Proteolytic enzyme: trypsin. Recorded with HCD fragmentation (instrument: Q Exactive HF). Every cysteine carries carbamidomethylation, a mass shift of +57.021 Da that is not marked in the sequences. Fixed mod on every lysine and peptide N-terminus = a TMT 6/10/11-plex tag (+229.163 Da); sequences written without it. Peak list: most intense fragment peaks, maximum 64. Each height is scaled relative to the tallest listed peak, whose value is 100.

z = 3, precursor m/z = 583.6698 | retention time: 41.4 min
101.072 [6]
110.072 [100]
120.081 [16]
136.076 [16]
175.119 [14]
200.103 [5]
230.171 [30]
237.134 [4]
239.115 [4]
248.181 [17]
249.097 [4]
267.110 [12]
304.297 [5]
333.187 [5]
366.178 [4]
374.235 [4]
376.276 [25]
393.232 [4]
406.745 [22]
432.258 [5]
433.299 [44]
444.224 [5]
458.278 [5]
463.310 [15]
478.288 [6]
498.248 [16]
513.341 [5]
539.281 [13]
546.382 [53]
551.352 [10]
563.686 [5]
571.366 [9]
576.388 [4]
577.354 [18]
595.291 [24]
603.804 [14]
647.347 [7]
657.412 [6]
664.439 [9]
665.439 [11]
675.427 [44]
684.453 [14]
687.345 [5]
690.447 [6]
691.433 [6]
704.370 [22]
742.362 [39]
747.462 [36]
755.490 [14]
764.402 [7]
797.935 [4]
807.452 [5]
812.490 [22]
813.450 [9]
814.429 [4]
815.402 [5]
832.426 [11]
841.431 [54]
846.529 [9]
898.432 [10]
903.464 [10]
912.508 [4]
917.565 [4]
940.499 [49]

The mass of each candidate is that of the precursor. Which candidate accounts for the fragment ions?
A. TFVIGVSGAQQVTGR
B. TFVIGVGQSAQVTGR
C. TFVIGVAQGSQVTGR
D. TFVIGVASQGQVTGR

Answer: C (TFVIGVAQGSQVTGR). Count the b and y ions that match: 9 for A, 9 for B, 13 for C and 11 for D.

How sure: 99%
Peak labels:
175.119 → y1 +R
333.187 → y3 +TG
432.258 → y4 +V
647.347 → y6 +SQ
704.370 → y7 +G
832.426 → y8 +Q
903.464 → y9 +A
478.288 → b2 +TF
577.354 → b3 +V
690.447 → b4 +I
747.462 → b5 +G
846.529 → b6 +V
917.565 → b7 +A
687.345 → y7-NH3
815.402 → y8-NH3
101.072 → Q immonium
120.081 → F immonium
230.171 → intact tag